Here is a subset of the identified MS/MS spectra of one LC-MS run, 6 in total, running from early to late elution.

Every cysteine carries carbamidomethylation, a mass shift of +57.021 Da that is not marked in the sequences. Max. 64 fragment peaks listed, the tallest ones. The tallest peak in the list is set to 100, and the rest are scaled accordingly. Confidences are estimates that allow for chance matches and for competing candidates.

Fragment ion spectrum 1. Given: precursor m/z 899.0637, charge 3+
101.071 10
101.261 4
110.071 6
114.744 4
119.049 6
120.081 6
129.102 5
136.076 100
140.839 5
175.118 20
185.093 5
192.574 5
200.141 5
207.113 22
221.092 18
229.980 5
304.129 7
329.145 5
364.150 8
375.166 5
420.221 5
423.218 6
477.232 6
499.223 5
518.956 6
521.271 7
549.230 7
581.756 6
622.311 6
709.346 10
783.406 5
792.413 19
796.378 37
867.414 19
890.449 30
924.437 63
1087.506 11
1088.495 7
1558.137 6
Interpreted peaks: 175.118 [y1+ +R], 420.221 [y4+ +STG], 521.271 [y5+ +T], 622.311 [y6+ +T], 709.346 [y7+ +S], 796.378 [y8+ +S], 867.414 [y9+ +A], 924.437 [y10+ +G], 1087.506 [y11+ +Y], 375.166 [b4-H2O+], 549.230 [b6-H2O+], 207.113 [a2+], 221.092 [internal-YG], 329.145 [internal-AQE], 101.071 [immonium Q], 136.076 [immonium Y]
Possible sequences:
1. AYGTSSYTAQEYGAGTYGASSTTSTGR (probable)
Modified residues: none | Calculated mass: 2694.1681 Da | From protein: Probable ATP-dependent RNA helicase DDX17 (DDX17, Q92841) | Order taken from the database: A1-T16, S24-G26

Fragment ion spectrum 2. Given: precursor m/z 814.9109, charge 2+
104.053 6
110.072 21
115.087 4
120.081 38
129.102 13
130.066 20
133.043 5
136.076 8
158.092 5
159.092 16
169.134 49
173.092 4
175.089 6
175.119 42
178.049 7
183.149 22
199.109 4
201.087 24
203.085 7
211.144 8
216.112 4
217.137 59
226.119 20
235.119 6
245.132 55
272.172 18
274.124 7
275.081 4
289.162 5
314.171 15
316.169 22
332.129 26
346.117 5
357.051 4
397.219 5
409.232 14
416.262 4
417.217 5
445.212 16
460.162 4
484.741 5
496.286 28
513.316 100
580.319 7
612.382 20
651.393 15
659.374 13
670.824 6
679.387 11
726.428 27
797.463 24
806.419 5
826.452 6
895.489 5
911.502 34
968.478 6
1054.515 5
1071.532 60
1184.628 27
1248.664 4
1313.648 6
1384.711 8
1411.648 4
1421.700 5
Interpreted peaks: 175.119 [y1+ +R], 416.262 [y3+ +QI], 513.316 [y4+ +P], 612.382 [y5+ +V], 726.428 [y6+ +N], 797.463 [y7+ +A], 911.502 [y8+ +N], 1071.532 [y9+ +C], 1184.628 [y10+ +I], 1313.648 [y11+ +E], 1384.711 [y12+ +A], 245.132 [b2+ +IM], 316.169 [b3+ +A], 445.212 [b4+ +E], 158.092 [y1-NH3+], 496.286 [y4-NH3+], 1054.515 [y9-NH3+], 217.137 [a2+], 417.217 [a4+], 173.092 [internal-AE-CO], 175.089 [internal-MA-CO], 201.087 [internal-AE], 203.085 [internal-MA], 226.119 [internal-PQ], 274.124 [internal-IC], 275.081 [internal-CN], 314.171 [internal-AEI], 332.129 [internal-MAE], 346.117 [internal-CNA], 460.162 [internal-CNAN], 104.053 [immonium M], 133.043 [immonium C(cam)]
Possible sequences:
1. IMAEICNANVPQIR (probable)
Modified residues: only the fixed ones | Calculated mass: 1627.8174 Da | From protein: Beta-catenin-like protein 1 (CTNNBL1, Q8WYA6) | Order taken from the database: I1-M2, Q12-I13

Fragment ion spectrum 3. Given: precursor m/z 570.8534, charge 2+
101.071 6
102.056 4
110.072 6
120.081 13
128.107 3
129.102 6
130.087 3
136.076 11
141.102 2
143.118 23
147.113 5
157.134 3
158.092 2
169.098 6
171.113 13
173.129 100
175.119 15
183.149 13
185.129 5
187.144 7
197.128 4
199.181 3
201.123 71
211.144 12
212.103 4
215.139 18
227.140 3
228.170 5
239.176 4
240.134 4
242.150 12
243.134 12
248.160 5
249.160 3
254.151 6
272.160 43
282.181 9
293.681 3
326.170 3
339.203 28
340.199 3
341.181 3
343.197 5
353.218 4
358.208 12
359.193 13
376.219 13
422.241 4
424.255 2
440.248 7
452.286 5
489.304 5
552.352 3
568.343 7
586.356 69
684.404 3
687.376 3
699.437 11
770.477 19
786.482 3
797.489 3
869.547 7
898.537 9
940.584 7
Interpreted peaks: 147.113 [y1+ +K], 248.160 [y2+ +T], 376.219 [y3+ +Q], 489.304 [y4+ +L], 586.356 [y5+ +P], 293.681 [y5++], 699.437 [y6+ +L], 770.477 [y7+ +A], 869.547 [y8+ +V], 940.584 [y9+ +A], 201.123 [b2+ +SL], 272.160 [b3+ +A], 129.102 [y1-H2O+], 130.087 [y1-NH3+], 358.208 [y3-H2O+], 359.193 [y3-NH3+], 568.343 [y5-H2O+], 254.151 [b3-H2O+], 353.218 [b4-H2O+], 424.255 [b5-H2O+], 173.129 [a2+], 143.118 [internal-AV-CO], 157.134 [internal-LA-CO], 171.113 [internal-AV], 183.149 [internal-LP-CO], 185.129 [internal-LA], 211.144 [internal-LP], 242.150 [internal-LQ], 282.181 [internal-ALP], 339.203 [internal-PLQ], 343.197 [internal-LQT], 440.248 [internal-PLQT], 452.286 [internal-LPLQ], 101.071 [immonium Q]
Possible sequences:
1. SLAVALPLQTK (secure)
Modified residues: none | Calculated mass: 1139.6914 Da | From protein: Pleiotropic regulator 1 (PLRG1, O43660) | Order taken from the database: S1-L2

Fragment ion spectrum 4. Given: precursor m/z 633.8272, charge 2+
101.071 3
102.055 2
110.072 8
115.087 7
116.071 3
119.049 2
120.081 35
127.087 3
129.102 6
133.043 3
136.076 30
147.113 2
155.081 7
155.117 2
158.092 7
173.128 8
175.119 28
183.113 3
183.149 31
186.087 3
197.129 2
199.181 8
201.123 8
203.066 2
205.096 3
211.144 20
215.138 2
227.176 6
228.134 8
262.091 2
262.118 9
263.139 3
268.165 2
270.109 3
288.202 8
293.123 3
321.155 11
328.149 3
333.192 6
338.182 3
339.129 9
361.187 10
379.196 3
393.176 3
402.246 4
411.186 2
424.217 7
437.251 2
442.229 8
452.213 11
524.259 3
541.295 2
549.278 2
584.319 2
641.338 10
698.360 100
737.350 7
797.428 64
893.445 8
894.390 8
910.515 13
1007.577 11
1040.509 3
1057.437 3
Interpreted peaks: 175.119 [y1+ +R], 338.182 [y2+ +Y], 437.251 [y3+ +V], 584.319 [y4+ +F], 641.338 [y5+ +G], 698.360 [y6+ +G], 797.428 [y7+ +V], 910.515 [y8+ +L], 1007.577 [y9+ +P], 203.066 [b2+ +SN(deam)], 158.092 [y1-NH3+], 321.155 [y2-NH3+], 339.129 [b4-H2O+], 452.213 [b5-H2O+], 127.087 [internal-GP-CO], 155.081 [internal-GP], 183.149 [internal-PL-CO], 205.096 [internal-GF], 211.144 [internal-PL], 262.118 [internal-GGF], 263.139 [internal-VY], 268.165 [internal-GPL], 270.109 [internal-N(deam)GP], 361.187 [internal-VGGF], 120.081 [immonium F], 136.076 [immonium Y]
Possible sequences:
1. SN(deam)GPLVGGFVYR (secure)
Modified residues: deamidation on N2 | Calculated mass: 1265.6404 Da | From protein: Hedgehog-interacting protein (HHIP, Q96QV1) | Order taken from the database: S1-N2

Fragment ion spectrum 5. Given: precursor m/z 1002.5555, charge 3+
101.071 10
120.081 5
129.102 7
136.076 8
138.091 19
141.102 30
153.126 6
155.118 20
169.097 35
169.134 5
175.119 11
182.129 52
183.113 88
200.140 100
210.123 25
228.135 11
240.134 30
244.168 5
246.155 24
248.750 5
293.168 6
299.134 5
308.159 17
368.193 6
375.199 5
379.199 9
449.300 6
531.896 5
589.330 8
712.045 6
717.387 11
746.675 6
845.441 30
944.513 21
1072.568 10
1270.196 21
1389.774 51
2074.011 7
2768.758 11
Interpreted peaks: 175.119 [y1+ +R], 246.155 [y2+ +A], 375.199 [y3+ +E], 589.330 [y5+ +TL], 717.387 [y6+ +Q], 845.441 [y7+ +Q], 944.513 [y8+ +V], 1072.568 [y9+ +Q], 1270.196 [y22++], 1389.774 [y25++ +PAA], 228.135 [b2+ +QV], 210.123 [b2-H2O+], 308.159 [b3-NH3+], 379.199 [b4-NH3+], 101.071 [a1+], 200.140 [a2+], 141.102 [internal-PA-CO], 169.097 [internal-PA], 240.134 [internal-PAA], 136.076 [immonium Y]
Possible sequences:
1. QVPAAPVIRPIIATNTYQQVQQTLEAR (probable)
Modified residues: none | Calculated mass: 3004.6458 Da | From protein: RNA-binding protein 42 (RBM42, Q9BTD8) | Order taken from the database: Q1-V2, P3-A5, P6-Q18, T23-L24

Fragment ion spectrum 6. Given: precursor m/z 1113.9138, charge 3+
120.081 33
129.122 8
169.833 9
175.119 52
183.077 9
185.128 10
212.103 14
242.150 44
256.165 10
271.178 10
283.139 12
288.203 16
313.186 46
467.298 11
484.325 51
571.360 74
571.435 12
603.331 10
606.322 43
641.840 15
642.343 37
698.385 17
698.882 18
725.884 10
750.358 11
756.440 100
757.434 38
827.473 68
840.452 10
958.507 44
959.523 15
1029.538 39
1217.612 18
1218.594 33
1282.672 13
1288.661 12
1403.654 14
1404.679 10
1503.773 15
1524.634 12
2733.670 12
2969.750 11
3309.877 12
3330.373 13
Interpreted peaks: 175.119 [y1+ +R], 288.203 [y2+ +L], 484.325 [y4+ +PV], 571.360 [y5+ +S], 756.440 [y7+ +GQ], 827.473 [y8+ +A], 958.507 [y9+ +M], 1029.538 [y10+ +A], 1217.612 [y12+ +GM], 1288.661 [y13+ +A], 1403.654 [y14+ +D], 242.150 [b2+ +LQ], 313.186 [b3+ +A], 840.452 [b8+], 1282.672 [b13+], 271.178 [y2-NH3+], 467.298 [y4-NH3+], 185.128 [internal-LA], 256.165 [internal-ALA]
Possible sequences:
1. LQAVNSVQSGNLALAASAAAVDAGMAMAGQSPVLR (probable)
Modified residues: none | Calculated mass: 3338.7075 Da | From protein: Polypyrimidine tract-binding protein 1 (PTBP1, P26599) | Order taken from the database: L1-Q2, V4-Q8, S9-A13, L14-V21, G24-M25, G29-Q30, P32-V33

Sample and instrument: Origin (species): Homo sapiens. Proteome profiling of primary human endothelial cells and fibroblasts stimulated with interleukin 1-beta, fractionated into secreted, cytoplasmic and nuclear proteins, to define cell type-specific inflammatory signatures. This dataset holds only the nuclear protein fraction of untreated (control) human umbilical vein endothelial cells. Experimental condition: strain: primary human umbilical vein endothelial cells (HUVEC); material: cells; extract: nuclear protein fraction; treatment: untreated control; method: Q Exactive, data-dependent label-free. Ion dissociation was performed by HCD.